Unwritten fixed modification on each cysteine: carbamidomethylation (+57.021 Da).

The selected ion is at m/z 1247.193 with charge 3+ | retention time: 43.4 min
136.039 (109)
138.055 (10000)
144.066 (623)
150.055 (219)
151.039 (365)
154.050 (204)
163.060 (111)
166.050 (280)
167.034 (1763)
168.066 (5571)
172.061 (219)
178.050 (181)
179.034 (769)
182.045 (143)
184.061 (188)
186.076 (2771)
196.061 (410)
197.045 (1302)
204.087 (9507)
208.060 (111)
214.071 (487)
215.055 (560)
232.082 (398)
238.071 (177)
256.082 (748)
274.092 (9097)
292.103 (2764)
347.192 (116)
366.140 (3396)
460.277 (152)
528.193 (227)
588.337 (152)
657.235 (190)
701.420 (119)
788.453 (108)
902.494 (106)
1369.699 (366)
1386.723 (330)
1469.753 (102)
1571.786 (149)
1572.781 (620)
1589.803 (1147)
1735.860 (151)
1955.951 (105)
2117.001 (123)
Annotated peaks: {"138.06": "ox HexNAc fragment", "144.07": "ox HexNAc fragment", "168.07": "ox HexNAc-2H2O", "186.08": "ox HexNAc-H2O", "204.09": "ox HexNAc", "274.09": "ox NeuAc-H2O", "292.10": "ox NeuAc", "347.19": "y3", "366.14": "ox HexHexNAc", "460.28": "y4", "528.19": "ox Hex2HexNAc", "588.34": "y5", "657.24": "ox HexHexNAcNeuAc", "701.42": "y6", "788.45": "y7", "902.49": "y8", "1386.72": "Y0", "1589.80": "Y1", "1735.86": "Y1+Fuc", "2117.00": "Y4"}
Match: QELN(HexNAc4Hex5Fuc1NeuAc2)NSLQLAEK via the M+2 peak [90%]
Modifications: an N-glycan of composition HexNAc4Hex5Fuc1NeuAc2 on N4
Molecular formula: C148H245N23O87
Theoretical neutral mass: 3736.5454 Da
Bonds covered: 6 of 11
From protein: Clusterin (CLU, Q29482)
Location: 325-336
Species: Equus caballus
Observed mass: 3738.557 Da (M+2 peak)
Stretches of unproven order: Q1-N4, A10-K12

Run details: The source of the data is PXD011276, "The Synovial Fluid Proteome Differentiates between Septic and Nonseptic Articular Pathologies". Sample origin: Equus caballus. Recorded for this sample: material: synovial fluid; health: healthy; collection: post mortem, abattoir; extract: ProteoMiner low-abundance protein enrichment, on-bead tryptic digest. Peptides were generated by digestion with trypsin. The measurements were made on Q Exactive.